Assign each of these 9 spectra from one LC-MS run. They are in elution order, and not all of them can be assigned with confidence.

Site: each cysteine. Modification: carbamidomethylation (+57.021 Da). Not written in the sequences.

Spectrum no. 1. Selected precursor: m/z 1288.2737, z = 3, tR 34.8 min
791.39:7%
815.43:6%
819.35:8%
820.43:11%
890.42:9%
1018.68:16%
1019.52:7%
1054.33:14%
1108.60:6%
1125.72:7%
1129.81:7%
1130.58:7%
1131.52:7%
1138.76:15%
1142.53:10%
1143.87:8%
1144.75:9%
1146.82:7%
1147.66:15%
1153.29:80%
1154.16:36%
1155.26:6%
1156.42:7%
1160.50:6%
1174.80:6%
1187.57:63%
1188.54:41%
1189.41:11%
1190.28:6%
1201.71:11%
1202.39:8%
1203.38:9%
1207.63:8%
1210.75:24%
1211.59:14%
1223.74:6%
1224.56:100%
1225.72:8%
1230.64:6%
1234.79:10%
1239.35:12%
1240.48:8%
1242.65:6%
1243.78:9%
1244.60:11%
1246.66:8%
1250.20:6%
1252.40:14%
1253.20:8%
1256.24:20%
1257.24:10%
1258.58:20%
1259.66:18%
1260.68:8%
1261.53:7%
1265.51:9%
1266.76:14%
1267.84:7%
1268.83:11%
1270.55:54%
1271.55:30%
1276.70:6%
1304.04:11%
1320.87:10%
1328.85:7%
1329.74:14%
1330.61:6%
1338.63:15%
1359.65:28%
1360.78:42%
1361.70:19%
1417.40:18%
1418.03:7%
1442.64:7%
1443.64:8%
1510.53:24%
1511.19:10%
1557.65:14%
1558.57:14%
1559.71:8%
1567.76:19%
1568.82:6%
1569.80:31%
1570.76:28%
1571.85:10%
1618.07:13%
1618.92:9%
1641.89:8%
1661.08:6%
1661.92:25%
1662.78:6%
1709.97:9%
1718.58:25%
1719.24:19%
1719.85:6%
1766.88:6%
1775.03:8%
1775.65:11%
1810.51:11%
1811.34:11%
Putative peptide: NQALNSTN[Deamidated]GELNADDPTAGHSNAPITAPAEVEVADETK
Estimated confidence: 0.50
Alternative assignments: NQALNSTNGELNADDPTAGHSN[Deamidated]APITAPAEVEVADETK (confidence 0.25); NQALNSTNGELN[Deamidated]ADDPTAGHSNAPITAPAEVEVADETK (confidence 0.10)
Precursor neutral mass: 3861.799 Da
Ion assignments (first sequence): {"791.39": "y7", "890.42": "y8 +V", "1187.57": "y11 +PAE", "1258.58": "y12 +A", "1359.65": "y13 +T", "1569.80": "y15 +PI", "1018.68": "y20 2+", "1054.33": "y21 2+ +A", "1153.29": "y23 2+ +PT", "1210.75": "y24 2+ +D", "1304.04": "y26 2+ +AD", "1360.78": "y27 2+ +N", "1417.40": "y28 2+ +L", "1510.53": "y30 2+ +GE", "1567.76": "y31 2+ +N[Deamidated]", "1661.92": "y33 2+ +ST", "1719.24": "y34 2+ +N", "1775.65": "y35 2+ +L", "1443.64": "b14", "1558.57": "b15 +D", "1147.66": "b23 2+", "1338.63": "b27 2+", "1243.78": "b25-H2O 2+", "1329.74": "b27-H2O 2+", "1188.54": "y11 iso1", "1259.66": "y12 iso1", "1559.71": "b15 iso1", "1570.76": "y15 iso1"}

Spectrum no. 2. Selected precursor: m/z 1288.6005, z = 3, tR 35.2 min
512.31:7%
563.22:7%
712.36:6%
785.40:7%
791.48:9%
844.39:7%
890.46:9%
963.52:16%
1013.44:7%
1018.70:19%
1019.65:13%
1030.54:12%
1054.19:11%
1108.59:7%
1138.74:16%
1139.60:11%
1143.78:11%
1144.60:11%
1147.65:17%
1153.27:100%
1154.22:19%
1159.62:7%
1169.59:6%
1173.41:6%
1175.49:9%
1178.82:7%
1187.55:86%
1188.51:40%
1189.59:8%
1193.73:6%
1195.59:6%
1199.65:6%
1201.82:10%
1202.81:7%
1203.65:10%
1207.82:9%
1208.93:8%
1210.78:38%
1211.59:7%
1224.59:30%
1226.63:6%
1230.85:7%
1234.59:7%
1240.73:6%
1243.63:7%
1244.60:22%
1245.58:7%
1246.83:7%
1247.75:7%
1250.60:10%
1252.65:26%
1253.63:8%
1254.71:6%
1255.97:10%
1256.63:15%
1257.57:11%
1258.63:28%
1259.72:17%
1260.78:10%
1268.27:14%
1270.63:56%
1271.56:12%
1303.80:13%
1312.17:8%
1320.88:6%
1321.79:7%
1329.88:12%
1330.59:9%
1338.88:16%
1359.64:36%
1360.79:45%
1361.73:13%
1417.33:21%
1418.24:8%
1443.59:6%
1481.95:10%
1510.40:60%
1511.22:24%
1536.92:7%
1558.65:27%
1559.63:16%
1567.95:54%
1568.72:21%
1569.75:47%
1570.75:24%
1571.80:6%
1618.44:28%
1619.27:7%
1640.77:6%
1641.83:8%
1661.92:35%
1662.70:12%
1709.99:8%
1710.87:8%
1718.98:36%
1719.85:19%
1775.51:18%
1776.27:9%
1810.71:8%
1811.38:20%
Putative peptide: NQALNSTN[Deamidated]GELNADDPTAGHSNAPITAPAEVEVADETK isolated at M+1
Estimated confidence: 0.85
Modified residues: deamidation on N8; Molecular formula: C159H252N46O66; Precursor neutral mass: 3862.780 Da (M+1 peak)
Ion assignments: {"563.22": "y5", "791.48": "y7 +EV", "890.46": "y8 +V", "1187.55": "y11 +PAE", "1258.63": "y12 +A", "1359.64": "y13 +T", "1569.75": "y15 +PI", "785.40": "y15 2+", "1640.77": "y16 +A", "1018.70": "y20 2+", "1054.19": "y21 2+ +A", "1153.27": "y23 2+ +PT", "1210.78": "y24 2+ +D", "1268.27": "y25 2+ +D", "1303.80": "y26 2+ +A", "1360.79": "y27 2+ +N", "1417.33": "y28 2+ +L", "1481.95": "y29 2+ +E", "1510.40": "y30 2+ +G", "1567.95": "y31 2+ +N[Deamidated]", "1618.44": "y32 2+ +T", "1661.92": "y33 2+ +S", "1718.98": "y34 2+ +N", "1775.51": "y35 2+ +L", "1207.82": "y36 3+ +A", "844.39": "b8", "1030.54": "b10 +GE", "1443.59": "b14", "1558.65": "b15 +D", "1147.65": "b23 2+", "1252.65": "b25 2+ +PI", "1338.88": "b27 2+ +TA", "1536.92": "b31 2+", "1169.59": "y11-H2O", "712.36": "b7-NH3", "1013.44": "b10-NH3", "1243.63": "b25-H2O 2+", "1641.83": "b33-H2O 2+", "1810.71": "b18-NH3 or y36 2+", "1188.51": "y11 iso1", "1259.72": "y12 iso1", "1559.63": "b15 iso1", "1570.75": "y15 iso1"}

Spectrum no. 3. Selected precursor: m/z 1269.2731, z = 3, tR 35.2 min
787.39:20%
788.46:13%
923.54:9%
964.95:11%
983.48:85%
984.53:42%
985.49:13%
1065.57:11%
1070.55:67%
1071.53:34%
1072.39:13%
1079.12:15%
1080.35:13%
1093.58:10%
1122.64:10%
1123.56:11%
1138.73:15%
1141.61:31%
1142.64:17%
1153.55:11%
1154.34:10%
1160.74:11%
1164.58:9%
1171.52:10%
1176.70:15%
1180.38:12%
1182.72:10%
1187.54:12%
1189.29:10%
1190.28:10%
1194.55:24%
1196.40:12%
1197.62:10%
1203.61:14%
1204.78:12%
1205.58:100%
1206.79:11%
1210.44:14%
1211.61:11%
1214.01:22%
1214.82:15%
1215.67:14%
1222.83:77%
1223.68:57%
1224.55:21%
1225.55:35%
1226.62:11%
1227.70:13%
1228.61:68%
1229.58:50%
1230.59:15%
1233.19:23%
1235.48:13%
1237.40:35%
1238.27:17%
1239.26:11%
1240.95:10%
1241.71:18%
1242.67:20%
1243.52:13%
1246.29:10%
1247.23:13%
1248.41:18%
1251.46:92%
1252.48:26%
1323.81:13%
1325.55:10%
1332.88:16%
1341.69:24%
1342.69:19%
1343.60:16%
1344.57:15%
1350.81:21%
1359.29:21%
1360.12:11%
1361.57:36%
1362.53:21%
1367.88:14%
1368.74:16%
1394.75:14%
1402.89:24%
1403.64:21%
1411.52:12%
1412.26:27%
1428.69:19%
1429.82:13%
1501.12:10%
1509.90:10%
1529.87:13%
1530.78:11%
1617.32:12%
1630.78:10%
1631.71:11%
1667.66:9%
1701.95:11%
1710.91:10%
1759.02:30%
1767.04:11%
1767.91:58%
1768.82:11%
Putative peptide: SWEGLSSHTSSTTPSGGN[Deamidated]ATTQTTSLSASPVSNLSNPR
Estimated confidence: 0.70
Alternative assignments: SWEGLSSHTSSTTPSGGNATTQTTSLSASPVSNLSNPR isolated at M+1 (confidence 0.15); SWEGLSSHTSSTTPSGGNATTQ[Deamidated]TTSLSASPVSNLSNPR (confidence 0.05)
Precursor neutral mass: 3804.797 Da
Ion assignments (first sequence): {"787.39": "y7", "983.48": "y9 +PV", "1070.55": "y10 +S", "1141.61": "y11 +A", "1228.61": "y12 +S", "1341.69": "y13 +L", "1428.69": "y14 +S", "1529.87": "y15 +T", "1630.78": "y16 +T", "1759.02": "y17 +Q", "1222.83": "y25 2+", "1367.88": "y28 2+ +STT", "1617.32": "y33 2+", "1767.04": "y36 2+ +EGL", "1361.57": "b13", "923.54": "b19 2+", "1233.19": "b25 2+", "1368.74": "b28 2+ +LSA", "1412.26": "b29 2+ +S", "1710.91": "b35 2+", "1767.91": "b36 2+ +N", "1123.56": "y11-H2O", "788.46": "y7 iso1", "984.53": "y9 iso1", "1071.53": "y10 iso1", "1142.64": "y11 iso1", "1229.58": "y12 iso1", "1342.69": "y13 iso1", "1362.53": "b13 iso1", "1429.82": "y14 iso1", "1530.78": "y15 iso1", "1631.71": "y16 iso1"}

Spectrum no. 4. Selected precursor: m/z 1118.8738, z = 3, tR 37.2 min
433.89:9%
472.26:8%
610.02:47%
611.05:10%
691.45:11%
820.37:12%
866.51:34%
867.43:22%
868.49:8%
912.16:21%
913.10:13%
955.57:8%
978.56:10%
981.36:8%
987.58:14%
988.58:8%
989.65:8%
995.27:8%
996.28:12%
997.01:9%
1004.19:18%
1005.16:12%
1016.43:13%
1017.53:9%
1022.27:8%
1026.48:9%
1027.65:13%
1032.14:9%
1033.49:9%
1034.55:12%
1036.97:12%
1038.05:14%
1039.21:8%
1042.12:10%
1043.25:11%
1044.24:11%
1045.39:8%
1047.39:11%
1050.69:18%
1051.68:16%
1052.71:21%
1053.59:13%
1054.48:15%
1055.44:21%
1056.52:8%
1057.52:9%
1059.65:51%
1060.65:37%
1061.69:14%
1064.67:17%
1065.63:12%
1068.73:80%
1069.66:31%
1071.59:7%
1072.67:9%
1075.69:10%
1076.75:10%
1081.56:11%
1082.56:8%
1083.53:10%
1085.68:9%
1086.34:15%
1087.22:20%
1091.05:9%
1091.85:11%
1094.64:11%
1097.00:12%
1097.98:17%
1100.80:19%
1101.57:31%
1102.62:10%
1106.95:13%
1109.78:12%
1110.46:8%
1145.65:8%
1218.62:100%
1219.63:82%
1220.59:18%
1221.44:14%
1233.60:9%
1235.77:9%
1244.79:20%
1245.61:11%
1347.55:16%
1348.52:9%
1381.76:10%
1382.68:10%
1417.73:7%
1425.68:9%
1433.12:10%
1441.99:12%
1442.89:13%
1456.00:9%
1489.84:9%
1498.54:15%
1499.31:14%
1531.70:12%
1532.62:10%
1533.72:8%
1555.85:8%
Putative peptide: TSSDSALHTSVM[Oxidation]NPSPQDTYPGPTPPSILPSR isolated at M+1
Estimated confidence: 0.80
Alternative assignments: TSSDSALHTSVM[Oxidation]N[Deamidated]PSPQDTYPGPTPPSILPSR (confidence 0.05)
Precursor neutral mass: 3353.600 Da (M+1 peak)
Ion assignments (first sequence): {"472.26": "y4", "866.51": "y8", "433.89": "y8 2+", "1064.67": "y10 +PT", "1218.62": "y12 +PG", "610.02": "y12 2+", "1381.76": "y13 +Y", "912.16": "y17 2+", "955.57": "y18 2+ +S", "1004.19": "y19 2+ +P", "1233.60": "b12", "1347.55": "b13 +N", "1531.70": "b15 +PS", "1068.73": "b20 2+", "1145.65": "b22 2+ +PG", "1244.79": "b24 2+ +PT", "1059.65": "b20-H2O 2+", "867.43": "y8 iso1", "1065.63": "y10 iso1", "1219.63": "y12 iso1", "1348.52": "b13 iso1", "1382.68": "y13 iso1", "1532.62": "b15 iso1"}

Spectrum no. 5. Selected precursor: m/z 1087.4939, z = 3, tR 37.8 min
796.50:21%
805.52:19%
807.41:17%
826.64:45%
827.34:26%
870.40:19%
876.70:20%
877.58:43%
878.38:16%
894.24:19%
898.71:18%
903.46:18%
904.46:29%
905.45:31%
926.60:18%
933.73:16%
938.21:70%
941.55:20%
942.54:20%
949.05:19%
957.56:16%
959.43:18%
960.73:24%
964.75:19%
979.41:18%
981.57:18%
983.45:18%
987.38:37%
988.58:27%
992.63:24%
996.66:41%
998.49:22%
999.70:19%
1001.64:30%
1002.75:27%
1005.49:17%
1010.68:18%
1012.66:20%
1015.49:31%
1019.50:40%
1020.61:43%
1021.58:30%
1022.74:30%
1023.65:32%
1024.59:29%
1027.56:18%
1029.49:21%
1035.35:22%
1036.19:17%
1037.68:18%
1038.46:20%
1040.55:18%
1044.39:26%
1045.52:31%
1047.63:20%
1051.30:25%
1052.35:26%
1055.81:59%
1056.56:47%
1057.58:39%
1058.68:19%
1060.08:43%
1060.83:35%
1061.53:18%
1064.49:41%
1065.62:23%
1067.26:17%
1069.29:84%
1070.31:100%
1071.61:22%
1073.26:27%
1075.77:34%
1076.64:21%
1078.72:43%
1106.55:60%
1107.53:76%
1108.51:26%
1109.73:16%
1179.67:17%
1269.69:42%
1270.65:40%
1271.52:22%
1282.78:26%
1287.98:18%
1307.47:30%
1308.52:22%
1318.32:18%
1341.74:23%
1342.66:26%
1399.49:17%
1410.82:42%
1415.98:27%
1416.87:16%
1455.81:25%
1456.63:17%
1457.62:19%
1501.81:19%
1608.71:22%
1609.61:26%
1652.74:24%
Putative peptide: EEGN[Deamidated]PVASLGHSEAETPVDAYSN[Deamidated]GQAALMGEK
Estimated confidence: 0.40
Alternative assignments: EEGNPVASLGHSEAETPVDAYSN[Deamidated]GQ[Deamidated]AALMGEK (confidence 0.10)
Precursor neutral mass: 3259.460 Da
Ion assignments (first sequence): {"904.46": "y9", "1019.50": "y10 +N[Deamidated]", "1106.55": "y11 +S", "1269.69": "y12 +Y", "826.64": "y16 2+", "941.55": "y18 2+ +ET", "1415.98": "y28 2+", "1501.81": "y30 2+ +GN[Deamidated]", "1001.64": "y30 3+", "1609.61": "b16", "805.52": "b16 2+", "903.46": "b18 2+ +PV", "996.66": "b20 2+ +DA", "1307.47": "b26 2+", "1342.66": "b27 2+ +A", "1399.49": "b28 2+ +L", "1455.81": "y14 or b29-H2O 2+", "1270.65": "y12 iso1"}

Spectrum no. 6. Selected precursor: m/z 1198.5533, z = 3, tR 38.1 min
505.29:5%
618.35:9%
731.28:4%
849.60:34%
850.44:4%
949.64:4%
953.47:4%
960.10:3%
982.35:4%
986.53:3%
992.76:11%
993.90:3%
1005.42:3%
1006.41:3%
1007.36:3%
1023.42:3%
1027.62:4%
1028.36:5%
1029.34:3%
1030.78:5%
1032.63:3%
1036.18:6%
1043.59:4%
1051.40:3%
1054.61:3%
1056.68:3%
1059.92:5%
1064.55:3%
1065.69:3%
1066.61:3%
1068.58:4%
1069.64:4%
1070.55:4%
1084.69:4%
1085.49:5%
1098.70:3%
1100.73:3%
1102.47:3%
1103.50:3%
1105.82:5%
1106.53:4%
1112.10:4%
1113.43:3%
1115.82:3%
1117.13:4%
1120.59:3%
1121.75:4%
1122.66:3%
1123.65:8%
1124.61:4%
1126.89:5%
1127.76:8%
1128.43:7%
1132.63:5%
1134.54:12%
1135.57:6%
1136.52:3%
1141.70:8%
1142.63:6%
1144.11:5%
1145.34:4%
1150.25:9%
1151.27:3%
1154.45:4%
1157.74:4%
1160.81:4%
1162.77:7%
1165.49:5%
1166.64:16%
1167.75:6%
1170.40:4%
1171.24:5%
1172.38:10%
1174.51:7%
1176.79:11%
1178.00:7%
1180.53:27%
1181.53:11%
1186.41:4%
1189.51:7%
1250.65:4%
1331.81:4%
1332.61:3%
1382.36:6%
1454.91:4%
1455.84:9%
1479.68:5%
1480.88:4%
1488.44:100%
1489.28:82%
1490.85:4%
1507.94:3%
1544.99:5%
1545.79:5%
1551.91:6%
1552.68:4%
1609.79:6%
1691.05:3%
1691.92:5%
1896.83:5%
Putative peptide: VLYEIPDTYAQTEGDAEPPRPDAGGPN[Deamidated]SDFNTR
Estimated confidence: 0.35
Alternative assignments: VLYEIPDTYAQTEGDAEPPRPDAGGPNSDFN[Deamidated]TR (confidence 0.35); VLYEIPDTYAQ[Deamidated]TEGDAEPPRPDAGGPNSDFNTR (confidence 0.15)
Precursor neutral mass: 3592.638 Da
Ion assignments (first sequence): {"849.60": "y16 2+", "1100.73": "y21 2+", "1250.65": "y24 2+ +AQT", "1488.44": "y28 2+", "992.76": "y28 3+", "1609.79": "y30 2+ +EI", "1127.76": "y31 3+ +Y", "505.29": "b4", "618.35": "b5 +I", "1165.49": "b10", "1123.65": "b20 2+", "1172.38": "b21 2+ +P"}

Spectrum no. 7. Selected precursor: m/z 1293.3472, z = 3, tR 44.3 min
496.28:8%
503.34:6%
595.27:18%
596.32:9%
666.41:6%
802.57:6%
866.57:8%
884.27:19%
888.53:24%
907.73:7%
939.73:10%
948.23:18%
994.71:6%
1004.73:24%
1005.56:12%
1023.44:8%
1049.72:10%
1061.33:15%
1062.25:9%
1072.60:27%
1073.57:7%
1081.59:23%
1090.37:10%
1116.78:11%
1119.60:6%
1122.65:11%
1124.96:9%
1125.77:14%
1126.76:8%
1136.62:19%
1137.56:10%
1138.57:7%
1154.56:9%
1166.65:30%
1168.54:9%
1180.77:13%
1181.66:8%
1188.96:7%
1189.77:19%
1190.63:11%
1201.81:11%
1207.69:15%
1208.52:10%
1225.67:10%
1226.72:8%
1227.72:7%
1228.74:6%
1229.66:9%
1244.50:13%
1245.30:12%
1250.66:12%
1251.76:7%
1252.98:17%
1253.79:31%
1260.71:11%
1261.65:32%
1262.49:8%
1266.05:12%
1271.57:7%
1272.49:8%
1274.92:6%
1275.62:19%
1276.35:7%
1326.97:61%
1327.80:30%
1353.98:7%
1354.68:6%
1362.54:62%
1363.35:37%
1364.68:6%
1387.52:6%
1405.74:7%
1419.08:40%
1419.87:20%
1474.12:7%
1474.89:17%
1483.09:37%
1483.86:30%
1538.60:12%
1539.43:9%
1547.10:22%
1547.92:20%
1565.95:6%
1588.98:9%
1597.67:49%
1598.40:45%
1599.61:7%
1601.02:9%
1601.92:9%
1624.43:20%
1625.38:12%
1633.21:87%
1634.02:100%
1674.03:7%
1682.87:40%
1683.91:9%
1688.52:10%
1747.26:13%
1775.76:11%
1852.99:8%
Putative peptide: EQQQVATQQLAFQQQ[Deamidated]LLQM[Oxidation]QQLQQQHLLSLQR
Estimated confidence: 0.30
Alternative assignments: EQQQVATQQLAFQQ[Deamidated]QLLQM[Oxidation]QQLQQQHLLSLQR (confidence 0.20); EQQQVATQQLAFQ[Deamidated]QQLLQM[Oxidation]QQLQQQHLLSLQR (confidence 0.15); EQQQVATQQLAFQQQLLQ[Deamidated]M[Oxidation]QQLQQQHLLSLQR (confidence 0.10)
Precursor neutral mass: 3877.020 Da
Ion assignments (first sequence): {"503.34": "y4", "866.57": "y7 +HLL", "994.71": "y8 +Q", "1122.65": "y9 +Q", "1250.66": "y10 +Q", "948.23": "y15 2+", "1004.73": "y16 2+ +L", "1061.33": "y17 2+ +L", "1125.77": "y18 2+ +Q[Deamidated]", "1189.77": "y19 2+ +Q", "1253.79": "y20 2+ +Q", "1326.97": "y21 2+ +F", "1362.54": "y22 2+ +A", "1419.08": "y23 2+ +L", "1483.09": "y24 2+ +Q", "1597.67": "y26 2+ +TQ", "1633.21": "y27 2+ +A", "1682.87": "y28 2+ +V", "1747.26": "y29 2+ +Q", "1154.56": "b10", "1225.67": "b11 +A", "1688.52": "b28 2+", "1180.77": "y19-H2O 2+", "1588.98": "y26-H2O 2+", "1674.03": "y28-H2O 2+", "496.28": "b4-H2O", "595.27": "b5-H2O", "666.41": "b6-H2O", "1023.44": "b9-H2O", "1136.62": "b10-H2O", "1354.68": "b12-H2O", "1207.69": "b11-H2O or y30 3+", "1226.72": "b11 iso1", "1251.76": "y10 iso1"}

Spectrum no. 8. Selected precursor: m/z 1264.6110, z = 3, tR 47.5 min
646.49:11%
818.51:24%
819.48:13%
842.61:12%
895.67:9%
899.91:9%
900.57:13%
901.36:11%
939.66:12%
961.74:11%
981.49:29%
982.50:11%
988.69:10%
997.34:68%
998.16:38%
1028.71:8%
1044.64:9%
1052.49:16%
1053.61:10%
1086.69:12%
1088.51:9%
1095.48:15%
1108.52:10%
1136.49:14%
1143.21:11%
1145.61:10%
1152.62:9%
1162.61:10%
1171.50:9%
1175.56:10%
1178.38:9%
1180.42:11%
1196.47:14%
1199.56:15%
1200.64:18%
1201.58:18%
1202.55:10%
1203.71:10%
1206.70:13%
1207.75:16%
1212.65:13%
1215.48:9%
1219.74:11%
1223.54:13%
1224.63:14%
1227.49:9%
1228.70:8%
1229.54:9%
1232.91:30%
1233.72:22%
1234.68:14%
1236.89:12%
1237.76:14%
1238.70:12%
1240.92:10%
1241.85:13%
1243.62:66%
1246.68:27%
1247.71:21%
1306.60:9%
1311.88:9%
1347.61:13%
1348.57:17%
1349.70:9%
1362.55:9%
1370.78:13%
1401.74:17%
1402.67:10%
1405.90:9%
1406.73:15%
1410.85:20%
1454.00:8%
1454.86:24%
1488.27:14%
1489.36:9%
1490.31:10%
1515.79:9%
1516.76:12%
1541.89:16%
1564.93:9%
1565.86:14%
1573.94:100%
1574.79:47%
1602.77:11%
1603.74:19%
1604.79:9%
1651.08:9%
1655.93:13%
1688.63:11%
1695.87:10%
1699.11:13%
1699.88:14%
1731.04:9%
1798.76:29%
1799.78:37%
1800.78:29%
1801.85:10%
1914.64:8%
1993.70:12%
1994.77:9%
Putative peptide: APGGLSYPAASPTPHAAFLADPVSN[Deamidated]MAM[Oxidation]AYGSSLAAQGK
Estimated confidence: 0.70
Alternative assignments: APGGLSYPAASPTPHAAFLADPVSN[Deamidated]M[Oxidation]AMAYGSSLAAQGK (confidence 0.05); APGGLSYPAASPTPHAAFLADPVSNMAM[Oxidation]AYGSSLAAQ[Deamidated]GK (confidence 0.05)
Precursor neutral mass: 3790.811 Da
Ion assignments (first sequence): {"818.51": "y9", "981.49": "y10 +Y", "1052.49": "y11 +A", "1199.56": "y12 +M[Oxidation]", "1401.74": "y14 +MA", "1516.76": "y15 +N[Deamidated]", "1603.74": "y16 +S", "1799.78": "y18 +PV", "900.57": "y18 2+", "1311.88": "y26 2+", "1410.85": "y28 2+ +PT", "1573.94": "y32 2+", "1699.11": "y34 2+ +SY", "646.49": "b7", "939.66": "b20 2+", "997.34": "b21 2+ +D", "1370.78": "b28 2+", "1731.04": "b36 2+", "1152.62": "b13-H2O", "819.48": "y9 iso1", "982.50": "y10 iso1", "1053.61": "y11 iso1", "1402.67": "y14 iso1", "1604.79": "y16 iso1", "1800.78": "y18 iso1"}

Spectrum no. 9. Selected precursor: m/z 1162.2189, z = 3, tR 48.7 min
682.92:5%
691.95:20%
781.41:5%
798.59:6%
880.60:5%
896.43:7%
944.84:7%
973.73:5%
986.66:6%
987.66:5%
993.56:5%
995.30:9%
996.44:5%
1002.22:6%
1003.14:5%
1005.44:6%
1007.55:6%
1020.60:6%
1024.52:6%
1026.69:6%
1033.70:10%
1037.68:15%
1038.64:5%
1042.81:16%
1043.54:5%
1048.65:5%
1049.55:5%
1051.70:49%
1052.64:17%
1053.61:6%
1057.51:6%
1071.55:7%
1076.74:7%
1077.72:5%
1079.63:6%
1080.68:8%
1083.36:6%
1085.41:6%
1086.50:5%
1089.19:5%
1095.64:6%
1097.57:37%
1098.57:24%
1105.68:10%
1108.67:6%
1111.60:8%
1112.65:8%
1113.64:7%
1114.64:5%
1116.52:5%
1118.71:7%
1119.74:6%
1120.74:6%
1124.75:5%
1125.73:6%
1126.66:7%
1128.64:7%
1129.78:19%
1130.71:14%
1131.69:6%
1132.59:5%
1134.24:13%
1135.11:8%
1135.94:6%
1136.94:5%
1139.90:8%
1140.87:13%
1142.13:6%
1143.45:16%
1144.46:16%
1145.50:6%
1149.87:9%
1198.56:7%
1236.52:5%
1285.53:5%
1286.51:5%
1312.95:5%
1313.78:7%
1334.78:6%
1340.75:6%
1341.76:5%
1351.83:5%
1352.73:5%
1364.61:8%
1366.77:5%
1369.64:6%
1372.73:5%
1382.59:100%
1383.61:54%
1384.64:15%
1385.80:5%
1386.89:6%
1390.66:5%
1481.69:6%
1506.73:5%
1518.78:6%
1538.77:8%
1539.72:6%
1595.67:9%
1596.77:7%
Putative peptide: EQPLKGEIESYLMELQGGVPSSSQDSQASSSSK isolated at M+1
Estimated confidence: 0.60
Alternative assignments: EQPLKGEIESYLMELQ[Deamidated]GGVPSSSQDSQASSSSK (confidence 0.15); EQPLKGEIESYLMELQGGVPSSSQ[Deamidated]DSQASSSSK (confidence 0.05)
Precursor neutral mass: 3483.635 Da (M+1 peak)
Ion assignments (first sequence): {"781.41": "y8", "896.43": "y9 +D", "1198.56": "y12 +SSQ", "1285.53": "y13 +S", "1382.59": "y14 +P", "691.95": "y14 2+", "1481.69": "y15 +V", "1595.67": "y17 +GG", "1105.68": "y22 2+", "1518.78": "b13", "1051.70": "b19 2+", "1143.45": "b21 2+ +PS", "1042.81": "b19-H2O 2+", "1538.77": "y16 or b29 2+", "1286.51": "y13 iso1", "1383.61": "y14 iso1", "1596.77": "y17 iso1"}

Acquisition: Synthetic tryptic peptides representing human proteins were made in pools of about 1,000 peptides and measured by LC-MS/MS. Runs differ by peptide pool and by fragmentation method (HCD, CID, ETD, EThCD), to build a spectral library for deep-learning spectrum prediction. Conditions of this sample: run type: standard; material: synthetic tryptic peptide pool. Fragmentation: CID; instrument: Orbitrap Fusion ETD. Fragments were measured at unit resolution, so match them within 0.5 m/z. Material: synthetic peptides.